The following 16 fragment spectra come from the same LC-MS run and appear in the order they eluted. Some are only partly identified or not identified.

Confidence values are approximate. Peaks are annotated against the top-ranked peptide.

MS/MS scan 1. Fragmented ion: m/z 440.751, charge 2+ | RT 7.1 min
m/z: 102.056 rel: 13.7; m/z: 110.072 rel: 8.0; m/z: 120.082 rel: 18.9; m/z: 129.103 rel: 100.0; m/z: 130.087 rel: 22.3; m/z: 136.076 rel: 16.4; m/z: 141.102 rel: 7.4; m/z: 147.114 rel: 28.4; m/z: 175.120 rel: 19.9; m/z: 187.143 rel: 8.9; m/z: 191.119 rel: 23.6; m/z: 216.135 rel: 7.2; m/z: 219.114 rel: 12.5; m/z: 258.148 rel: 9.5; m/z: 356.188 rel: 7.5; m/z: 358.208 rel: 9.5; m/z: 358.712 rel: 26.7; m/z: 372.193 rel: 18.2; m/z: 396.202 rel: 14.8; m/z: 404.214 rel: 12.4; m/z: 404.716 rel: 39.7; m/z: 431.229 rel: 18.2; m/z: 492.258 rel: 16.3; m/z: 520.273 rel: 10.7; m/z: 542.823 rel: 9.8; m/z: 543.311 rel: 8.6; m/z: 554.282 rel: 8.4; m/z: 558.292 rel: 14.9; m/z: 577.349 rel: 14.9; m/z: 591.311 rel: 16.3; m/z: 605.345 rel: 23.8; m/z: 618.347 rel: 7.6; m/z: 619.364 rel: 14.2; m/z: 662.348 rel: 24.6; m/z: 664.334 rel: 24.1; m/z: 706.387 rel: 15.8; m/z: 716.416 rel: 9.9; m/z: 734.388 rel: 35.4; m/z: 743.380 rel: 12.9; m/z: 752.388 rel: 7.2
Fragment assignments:
y1-H2O 129.103
b6 734.388
y1 147.114
b5 605.345
y1-NH3 130.087
immonium Y 136.076
b4 492.258
a6 706.387
a5 577.349
immonium E 102.056
y2-H2O 258.148
Best hit: ARTYLEK (prob. 30%)

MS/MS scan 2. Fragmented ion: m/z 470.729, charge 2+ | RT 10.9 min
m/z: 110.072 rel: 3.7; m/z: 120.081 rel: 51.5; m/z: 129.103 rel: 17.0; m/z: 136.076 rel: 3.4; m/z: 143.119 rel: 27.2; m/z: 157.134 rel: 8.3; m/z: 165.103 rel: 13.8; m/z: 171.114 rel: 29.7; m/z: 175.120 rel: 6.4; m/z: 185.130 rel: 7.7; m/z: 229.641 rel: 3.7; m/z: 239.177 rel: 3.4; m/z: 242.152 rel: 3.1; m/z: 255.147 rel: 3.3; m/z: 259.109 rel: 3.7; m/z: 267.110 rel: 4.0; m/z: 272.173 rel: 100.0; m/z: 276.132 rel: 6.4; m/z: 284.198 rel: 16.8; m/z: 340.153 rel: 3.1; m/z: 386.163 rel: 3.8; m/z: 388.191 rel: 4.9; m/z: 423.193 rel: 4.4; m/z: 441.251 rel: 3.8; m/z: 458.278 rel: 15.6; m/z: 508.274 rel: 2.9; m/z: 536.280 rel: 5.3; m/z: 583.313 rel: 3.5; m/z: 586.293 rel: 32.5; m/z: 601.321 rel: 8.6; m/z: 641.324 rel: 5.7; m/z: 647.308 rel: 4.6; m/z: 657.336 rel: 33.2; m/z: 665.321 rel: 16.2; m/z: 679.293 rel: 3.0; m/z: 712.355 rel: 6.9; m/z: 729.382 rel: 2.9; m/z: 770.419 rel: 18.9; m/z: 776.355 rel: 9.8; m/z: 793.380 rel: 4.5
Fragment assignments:
immonium F 120.081
y1-H2O 129.103
y5 665.321
y6-NH3 776.355
y5-CH4SO 601.321
y4 536.280
y6-H2O++ 388.191
y5-H2O 647.308
y6 793.380
y3 423.193
b2-NH3 259.109
y6-CH4SO 729.382
Best hit: FQELM(+15.99)EK (prob. 95%)
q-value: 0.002
Protein's organism: Acididesulfobacillus acetoxydans
Probable co-eluting peptide: AVLAGAADPR/2 at m/z 470.77, with b2 171.114, y1 175.120, y2 272.173, b3 284.198, y6 586.293, y7 657.336, y8 770.419

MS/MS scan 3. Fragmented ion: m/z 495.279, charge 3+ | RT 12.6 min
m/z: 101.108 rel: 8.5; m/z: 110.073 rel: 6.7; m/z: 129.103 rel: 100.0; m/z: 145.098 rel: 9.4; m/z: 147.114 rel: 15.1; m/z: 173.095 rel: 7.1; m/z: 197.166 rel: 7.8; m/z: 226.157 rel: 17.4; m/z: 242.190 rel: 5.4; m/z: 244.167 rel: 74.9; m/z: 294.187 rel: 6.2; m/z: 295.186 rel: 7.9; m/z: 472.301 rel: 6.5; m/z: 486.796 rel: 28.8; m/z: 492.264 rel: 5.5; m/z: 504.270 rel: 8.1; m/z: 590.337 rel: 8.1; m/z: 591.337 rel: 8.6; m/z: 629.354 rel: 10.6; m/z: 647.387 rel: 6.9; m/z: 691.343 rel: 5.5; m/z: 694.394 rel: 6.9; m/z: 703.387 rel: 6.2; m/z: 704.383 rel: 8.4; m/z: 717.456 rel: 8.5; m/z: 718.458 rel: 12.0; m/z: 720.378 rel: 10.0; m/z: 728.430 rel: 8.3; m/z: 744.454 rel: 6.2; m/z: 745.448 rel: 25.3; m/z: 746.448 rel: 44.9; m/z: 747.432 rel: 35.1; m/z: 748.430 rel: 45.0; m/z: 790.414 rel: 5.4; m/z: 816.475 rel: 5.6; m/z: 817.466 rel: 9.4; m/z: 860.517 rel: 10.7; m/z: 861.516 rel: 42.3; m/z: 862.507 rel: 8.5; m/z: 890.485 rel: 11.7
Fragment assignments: no ion series assigned
Best hit: no peptide assigned

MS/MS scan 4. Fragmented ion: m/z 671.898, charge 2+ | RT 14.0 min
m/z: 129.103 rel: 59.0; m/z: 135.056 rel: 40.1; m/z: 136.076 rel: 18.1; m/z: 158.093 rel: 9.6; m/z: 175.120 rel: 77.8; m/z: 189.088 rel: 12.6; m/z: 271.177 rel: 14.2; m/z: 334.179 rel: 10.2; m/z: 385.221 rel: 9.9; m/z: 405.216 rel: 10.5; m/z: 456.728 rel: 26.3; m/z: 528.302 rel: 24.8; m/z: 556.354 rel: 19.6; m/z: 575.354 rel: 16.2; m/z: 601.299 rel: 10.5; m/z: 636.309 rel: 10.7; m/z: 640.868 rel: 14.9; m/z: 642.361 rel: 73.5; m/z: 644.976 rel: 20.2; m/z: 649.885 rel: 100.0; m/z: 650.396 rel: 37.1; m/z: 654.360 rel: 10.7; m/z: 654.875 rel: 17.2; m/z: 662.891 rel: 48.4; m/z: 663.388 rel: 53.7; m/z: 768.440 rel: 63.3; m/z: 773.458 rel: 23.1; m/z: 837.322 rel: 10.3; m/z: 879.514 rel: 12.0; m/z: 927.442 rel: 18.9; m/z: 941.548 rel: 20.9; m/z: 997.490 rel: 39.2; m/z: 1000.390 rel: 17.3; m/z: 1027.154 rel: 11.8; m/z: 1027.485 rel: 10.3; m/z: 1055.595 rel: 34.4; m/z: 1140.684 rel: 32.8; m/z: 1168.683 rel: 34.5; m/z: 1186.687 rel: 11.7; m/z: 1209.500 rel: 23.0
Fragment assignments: no ion series assigned
Best hit: no reliable match

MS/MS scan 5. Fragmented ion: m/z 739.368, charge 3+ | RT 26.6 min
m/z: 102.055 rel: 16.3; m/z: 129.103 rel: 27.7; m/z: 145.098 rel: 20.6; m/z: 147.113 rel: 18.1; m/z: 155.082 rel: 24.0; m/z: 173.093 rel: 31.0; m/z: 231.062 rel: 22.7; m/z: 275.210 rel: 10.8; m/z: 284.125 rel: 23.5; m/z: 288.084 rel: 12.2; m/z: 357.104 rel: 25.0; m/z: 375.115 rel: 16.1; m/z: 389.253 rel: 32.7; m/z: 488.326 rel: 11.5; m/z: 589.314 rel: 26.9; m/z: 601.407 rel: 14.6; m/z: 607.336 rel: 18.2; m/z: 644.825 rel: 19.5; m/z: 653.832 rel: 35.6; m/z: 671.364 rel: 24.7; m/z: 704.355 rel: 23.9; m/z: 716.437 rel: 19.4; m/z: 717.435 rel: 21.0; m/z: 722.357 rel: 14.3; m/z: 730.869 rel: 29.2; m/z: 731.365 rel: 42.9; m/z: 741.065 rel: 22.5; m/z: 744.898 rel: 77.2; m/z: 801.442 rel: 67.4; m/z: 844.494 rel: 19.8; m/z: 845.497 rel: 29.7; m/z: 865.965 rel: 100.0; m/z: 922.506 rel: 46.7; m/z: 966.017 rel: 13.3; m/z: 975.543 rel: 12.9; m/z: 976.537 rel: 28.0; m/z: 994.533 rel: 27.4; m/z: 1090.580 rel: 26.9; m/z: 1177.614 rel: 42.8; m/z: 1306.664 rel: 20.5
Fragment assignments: no ion series assigned
Best hit: unidentified

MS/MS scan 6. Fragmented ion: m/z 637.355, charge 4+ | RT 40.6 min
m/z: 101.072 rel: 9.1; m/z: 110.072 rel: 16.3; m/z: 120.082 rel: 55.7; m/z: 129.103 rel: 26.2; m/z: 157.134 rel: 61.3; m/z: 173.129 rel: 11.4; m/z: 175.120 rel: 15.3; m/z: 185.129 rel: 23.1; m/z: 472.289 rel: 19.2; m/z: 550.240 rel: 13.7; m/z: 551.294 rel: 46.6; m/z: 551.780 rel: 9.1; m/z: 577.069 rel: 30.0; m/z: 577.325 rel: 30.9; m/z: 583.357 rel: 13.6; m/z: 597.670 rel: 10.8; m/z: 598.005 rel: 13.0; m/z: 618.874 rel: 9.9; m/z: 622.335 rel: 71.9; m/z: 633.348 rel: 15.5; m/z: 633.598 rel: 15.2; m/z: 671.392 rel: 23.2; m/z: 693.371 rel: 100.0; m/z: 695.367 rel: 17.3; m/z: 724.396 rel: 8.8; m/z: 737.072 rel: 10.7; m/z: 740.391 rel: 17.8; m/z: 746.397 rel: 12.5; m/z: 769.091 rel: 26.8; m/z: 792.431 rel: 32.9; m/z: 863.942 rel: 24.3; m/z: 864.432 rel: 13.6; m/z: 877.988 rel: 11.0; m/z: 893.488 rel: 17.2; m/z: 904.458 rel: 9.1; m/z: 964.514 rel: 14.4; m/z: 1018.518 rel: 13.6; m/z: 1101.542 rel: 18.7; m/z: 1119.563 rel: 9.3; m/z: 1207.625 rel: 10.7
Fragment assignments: no ion series assigned
Best hit: unknown
A peptide near this m/z would explain some peaks: ALFDEKGWATVAAFQTR/3 at m/z 637.67, with y1 175.120, b2 185.129, y4 551.294, y5 622.335, y6 693.371, y7 792.431, y8 893.488, y11 1207.625

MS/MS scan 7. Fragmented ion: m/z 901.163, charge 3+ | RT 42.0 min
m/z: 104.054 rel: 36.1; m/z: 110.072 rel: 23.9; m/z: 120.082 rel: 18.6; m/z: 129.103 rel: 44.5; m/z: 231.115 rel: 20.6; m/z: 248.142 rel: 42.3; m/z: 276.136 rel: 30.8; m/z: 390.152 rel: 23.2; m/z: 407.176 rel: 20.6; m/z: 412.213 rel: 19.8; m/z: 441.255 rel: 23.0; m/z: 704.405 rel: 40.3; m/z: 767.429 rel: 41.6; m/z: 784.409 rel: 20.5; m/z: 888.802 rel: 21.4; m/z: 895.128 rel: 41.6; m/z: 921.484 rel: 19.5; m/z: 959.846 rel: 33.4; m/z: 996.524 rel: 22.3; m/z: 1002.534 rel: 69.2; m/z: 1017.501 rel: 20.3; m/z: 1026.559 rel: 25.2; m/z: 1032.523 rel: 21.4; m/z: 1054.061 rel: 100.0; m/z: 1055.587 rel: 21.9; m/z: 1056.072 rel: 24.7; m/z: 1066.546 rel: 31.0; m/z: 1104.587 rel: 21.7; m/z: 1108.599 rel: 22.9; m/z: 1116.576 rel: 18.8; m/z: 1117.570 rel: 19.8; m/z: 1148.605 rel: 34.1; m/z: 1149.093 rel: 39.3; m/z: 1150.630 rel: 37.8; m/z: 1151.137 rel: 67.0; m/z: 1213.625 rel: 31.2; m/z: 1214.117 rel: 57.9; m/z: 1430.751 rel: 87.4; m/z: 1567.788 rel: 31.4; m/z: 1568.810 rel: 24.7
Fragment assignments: no ion series assigned
Best hit: no peptide assigned

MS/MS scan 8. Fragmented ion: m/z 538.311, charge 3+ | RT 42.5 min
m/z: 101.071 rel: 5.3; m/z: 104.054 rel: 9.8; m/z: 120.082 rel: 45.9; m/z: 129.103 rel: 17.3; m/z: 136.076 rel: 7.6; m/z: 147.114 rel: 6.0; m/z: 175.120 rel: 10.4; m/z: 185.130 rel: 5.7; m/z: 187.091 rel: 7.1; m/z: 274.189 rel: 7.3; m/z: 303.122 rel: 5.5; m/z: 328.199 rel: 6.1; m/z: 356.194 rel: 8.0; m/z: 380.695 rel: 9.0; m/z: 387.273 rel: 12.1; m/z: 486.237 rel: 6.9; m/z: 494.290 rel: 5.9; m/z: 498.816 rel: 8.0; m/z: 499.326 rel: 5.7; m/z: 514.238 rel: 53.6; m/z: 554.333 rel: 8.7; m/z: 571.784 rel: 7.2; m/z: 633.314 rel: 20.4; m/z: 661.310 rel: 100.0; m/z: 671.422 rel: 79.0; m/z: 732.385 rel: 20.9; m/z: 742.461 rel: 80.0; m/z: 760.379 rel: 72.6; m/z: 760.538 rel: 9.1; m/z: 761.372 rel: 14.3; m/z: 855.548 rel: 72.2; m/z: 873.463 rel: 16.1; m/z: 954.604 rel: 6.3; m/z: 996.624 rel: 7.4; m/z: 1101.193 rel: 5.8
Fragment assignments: no ion series assigned
Best hit: not identified
A peptide near this m/z would explain some peaks: RGDGQFVLAGNIIVR/3 at m/z 538.98, with y1 175.120, y2 274.189, y3 387.273, b5 514.238, y6 671.422, y7 742.461, b7 760.379, b8 873.463, y9 954.604

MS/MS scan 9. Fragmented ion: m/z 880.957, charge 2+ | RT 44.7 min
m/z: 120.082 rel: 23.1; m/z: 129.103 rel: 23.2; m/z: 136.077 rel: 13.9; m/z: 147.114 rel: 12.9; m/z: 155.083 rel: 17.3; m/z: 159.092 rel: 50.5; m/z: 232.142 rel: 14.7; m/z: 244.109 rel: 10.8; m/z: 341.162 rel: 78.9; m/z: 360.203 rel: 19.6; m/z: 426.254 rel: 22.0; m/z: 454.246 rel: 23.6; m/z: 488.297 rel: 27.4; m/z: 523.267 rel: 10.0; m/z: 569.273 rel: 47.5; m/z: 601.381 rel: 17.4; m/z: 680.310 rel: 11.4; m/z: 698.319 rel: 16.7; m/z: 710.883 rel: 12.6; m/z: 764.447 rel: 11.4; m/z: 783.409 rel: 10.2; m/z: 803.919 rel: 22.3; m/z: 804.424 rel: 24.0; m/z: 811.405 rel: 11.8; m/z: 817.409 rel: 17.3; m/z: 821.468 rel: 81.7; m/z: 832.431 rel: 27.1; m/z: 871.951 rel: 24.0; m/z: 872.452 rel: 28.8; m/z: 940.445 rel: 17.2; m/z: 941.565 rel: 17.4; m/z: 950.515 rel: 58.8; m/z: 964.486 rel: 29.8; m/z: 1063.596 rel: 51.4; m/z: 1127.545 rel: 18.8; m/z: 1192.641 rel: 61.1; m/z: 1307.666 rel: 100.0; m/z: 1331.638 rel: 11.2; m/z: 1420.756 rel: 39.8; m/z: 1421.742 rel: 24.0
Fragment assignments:
prec-NH3++ 872.452
y4 488.297
prec-H2O++ 871.951
immonium F 120.082
y3 360.203
y10-NH3 1127.545
Best hit: IQVFESHLGFDKGQR (prob. 40%)

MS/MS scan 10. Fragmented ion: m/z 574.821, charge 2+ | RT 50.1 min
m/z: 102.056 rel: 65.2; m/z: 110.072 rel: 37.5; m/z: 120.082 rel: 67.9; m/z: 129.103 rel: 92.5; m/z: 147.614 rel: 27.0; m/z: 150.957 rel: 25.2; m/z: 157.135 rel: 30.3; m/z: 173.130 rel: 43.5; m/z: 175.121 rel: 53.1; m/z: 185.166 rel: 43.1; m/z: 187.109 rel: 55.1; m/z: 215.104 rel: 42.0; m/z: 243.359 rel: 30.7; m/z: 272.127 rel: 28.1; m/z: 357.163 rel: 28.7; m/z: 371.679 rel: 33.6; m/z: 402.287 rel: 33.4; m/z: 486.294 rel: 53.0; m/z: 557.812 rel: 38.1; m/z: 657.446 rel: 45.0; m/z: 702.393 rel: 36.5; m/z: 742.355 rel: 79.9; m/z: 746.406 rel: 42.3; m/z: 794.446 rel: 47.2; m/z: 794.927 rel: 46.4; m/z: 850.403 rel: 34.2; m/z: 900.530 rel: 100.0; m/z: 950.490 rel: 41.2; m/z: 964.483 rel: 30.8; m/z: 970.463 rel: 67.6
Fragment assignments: no ion series assigned
Best hit: not identified

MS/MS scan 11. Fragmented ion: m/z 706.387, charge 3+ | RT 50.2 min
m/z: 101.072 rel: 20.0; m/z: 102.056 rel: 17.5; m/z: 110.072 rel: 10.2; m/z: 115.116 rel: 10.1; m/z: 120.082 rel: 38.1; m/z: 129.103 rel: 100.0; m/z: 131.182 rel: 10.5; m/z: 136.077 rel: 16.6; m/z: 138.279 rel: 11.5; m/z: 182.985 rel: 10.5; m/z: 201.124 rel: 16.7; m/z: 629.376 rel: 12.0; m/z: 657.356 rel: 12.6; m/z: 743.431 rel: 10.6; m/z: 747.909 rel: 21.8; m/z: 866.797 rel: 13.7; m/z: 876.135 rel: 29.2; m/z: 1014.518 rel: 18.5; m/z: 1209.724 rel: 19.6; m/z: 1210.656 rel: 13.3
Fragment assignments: no ion series assigned
Best hit: unknown

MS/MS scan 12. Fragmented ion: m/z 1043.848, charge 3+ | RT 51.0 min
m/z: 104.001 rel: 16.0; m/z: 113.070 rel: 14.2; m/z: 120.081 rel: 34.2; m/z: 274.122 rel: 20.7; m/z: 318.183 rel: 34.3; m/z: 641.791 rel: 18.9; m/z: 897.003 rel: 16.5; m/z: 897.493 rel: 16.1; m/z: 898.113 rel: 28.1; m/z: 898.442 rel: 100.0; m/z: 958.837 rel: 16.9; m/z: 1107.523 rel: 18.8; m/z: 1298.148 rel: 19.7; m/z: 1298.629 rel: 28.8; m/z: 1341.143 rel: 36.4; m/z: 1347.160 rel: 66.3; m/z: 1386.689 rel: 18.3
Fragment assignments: no ion series assigned
Best hit: unknown

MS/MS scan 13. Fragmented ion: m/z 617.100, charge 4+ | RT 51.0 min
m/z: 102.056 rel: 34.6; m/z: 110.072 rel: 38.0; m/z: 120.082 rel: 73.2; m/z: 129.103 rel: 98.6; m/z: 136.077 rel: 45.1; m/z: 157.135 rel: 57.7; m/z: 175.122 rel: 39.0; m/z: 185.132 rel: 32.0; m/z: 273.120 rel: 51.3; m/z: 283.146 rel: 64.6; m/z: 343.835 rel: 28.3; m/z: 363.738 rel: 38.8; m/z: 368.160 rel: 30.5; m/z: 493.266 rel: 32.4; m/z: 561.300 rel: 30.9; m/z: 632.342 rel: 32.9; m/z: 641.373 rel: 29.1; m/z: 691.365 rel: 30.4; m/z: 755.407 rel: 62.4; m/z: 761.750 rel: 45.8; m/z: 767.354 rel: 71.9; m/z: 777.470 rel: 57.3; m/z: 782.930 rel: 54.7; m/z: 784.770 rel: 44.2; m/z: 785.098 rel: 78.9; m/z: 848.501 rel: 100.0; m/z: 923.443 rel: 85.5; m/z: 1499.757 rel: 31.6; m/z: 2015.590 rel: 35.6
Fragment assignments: no ion series assigned
Best hit: no reliable match

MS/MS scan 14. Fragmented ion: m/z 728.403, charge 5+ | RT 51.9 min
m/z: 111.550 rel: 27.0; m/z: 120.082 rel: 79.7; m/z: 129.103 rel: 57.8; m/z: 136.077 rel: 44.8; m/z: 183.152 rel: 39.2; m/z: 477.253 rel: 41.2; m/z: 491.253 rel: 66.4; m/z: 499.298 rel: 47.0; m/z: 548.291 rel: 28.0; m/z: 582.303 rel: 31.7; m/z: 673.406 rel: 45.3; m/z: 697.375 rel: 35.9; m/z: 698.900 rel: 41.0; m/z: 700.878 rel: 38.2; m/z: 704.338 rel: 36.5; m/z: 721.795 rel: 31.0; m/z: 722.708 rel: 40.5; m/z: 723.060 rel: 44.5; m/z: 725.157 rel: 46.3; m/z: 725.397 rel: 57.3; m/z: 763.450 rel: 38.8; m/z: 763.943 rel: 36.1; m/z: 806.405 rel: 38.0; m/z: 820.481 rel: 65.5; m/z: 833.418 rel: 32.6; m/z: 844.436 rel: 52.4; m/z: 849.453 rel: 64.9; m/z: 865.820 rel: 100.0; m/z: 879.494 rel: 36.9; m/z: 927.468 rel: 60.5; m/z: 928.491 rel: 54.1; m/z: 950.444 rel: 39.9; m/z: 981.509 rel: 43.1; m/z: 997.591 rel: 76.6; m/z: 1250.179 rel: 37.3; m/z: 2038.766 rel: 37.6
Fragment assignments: no ion series assigned
Best hit: unknown

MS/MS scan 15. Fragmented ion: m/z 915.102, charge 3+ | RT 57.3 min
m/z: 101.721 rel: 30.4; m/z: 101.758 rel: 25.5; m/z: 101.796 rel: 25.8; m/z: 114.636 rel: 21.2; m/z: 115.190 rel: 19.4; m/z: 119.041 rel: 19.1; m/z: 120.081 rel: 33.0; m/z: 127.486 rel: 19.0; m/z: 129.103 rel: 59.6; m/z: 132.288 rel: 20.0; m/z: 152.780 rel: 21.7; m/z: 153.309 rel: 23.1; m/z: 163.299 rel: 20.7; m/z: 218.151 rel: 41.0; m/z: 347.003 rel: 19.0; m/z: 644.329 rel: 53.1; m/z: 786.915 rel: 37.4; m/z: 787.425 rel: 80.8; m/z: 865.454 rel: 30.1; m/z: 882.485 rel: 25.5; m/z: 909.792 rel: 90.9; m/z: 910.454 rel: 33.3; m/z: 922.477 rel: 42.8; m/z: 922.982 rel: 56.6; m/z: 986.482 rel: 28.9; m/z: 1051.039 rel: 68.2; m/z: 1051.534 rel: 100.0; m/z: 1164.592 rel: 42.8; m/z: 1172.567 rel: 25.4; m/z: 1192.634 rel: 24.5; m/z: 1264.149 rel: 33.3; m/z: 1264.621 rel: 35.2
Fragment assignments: no ion series assigned
Best hit: unidentified

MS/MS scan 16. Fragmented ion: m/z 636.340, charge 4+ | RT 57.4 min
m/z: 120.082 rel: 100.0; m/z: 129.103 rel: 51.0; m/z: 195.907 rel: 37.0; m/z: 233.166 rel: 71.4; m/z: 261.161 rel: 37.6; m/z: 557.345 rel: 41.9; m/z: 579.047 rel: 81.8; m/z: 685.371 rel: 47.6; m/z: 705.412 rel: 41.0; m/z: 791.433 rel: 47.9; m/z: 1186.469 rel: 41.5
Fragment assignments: no ion series assigned
Best hit: unknown

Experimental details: Organism: Acididesulfobacillus acetoxydans. Conditions of this sample: strain: DSM 29876; material: cells; medium: anoxic basal medium with glycerol and yeast extract; time: mid-exponential phase; treatment: sulfate as electron acceptor (20 mM sulfate). The protease used was trypsin. Data were collected with HCD fragmentation on Orbitrap Exploris 480.